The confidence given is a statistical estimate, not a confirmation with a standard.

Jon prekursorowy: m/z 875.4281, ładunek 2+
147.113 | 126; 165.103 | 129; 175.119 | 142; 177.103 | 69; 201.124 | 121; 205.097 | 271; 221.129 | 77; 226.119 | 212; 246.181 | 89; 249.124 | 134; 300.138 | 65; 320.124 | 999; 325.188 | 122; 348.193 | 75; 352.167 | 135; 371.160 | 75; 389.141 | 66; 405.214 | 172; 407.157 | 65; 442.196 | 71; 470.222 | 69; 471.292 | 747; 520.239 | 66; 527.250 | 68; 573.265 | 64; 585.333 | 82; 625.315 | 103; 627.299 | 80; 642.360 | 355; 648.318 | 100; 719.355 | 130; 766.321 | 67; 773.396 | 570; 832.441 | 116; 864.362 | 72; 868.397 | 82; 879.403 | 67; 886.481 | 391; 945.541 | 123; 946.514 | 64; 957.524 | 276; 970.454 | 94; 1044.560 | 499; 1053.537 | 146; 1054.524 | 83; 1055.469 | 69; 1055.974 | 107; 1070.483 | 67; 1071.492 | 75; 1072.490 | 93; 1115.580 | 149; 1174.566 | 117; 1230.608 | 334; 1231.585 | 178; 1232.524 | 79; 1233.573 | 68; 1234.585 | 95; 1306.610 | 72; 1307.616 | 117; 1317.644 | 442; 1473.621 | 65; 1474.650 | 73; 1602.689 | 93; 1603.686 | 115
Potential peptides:
1) FGDLSS[+27.9949]ASAIMGNPQVK: strong, 90%
Molecular formula: C75H120N20O26S
Monoisotopic mass: 1748.8403 Da
Error: +0.7 ppm
Measured neutral mass: 1748.842 Da
Peak annotations:
  320.124 b3
  471.292 y4
  773.396 y7
  1044.560 y10
  1317.644 y13
  886.481 y8
  642.360 y6
  1230.608 y12
  957.524 y9
  205.097 b2
  226.119 internal PQ
  1115.580 y11
  147.113 y1
  325.188 internal PQV
  201.124 internal LS
  246.181 y2
  585.333 y5
  864.362 b9
  177.103 a2
  520.239 b5

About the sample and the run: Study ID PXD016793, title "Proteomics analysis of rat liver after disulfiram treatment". The sample originates from Rattus norvegicus. Sample details: strain: Sprague-Dawley; material: liver; treatment: disulfiram; dose: 100 mg/kg body weight; medium: standard diet; time: 12 weeks. Enzyme used for proteolysis: trypsin. Fragmentation by HCD; spectra measured on Q Exactive.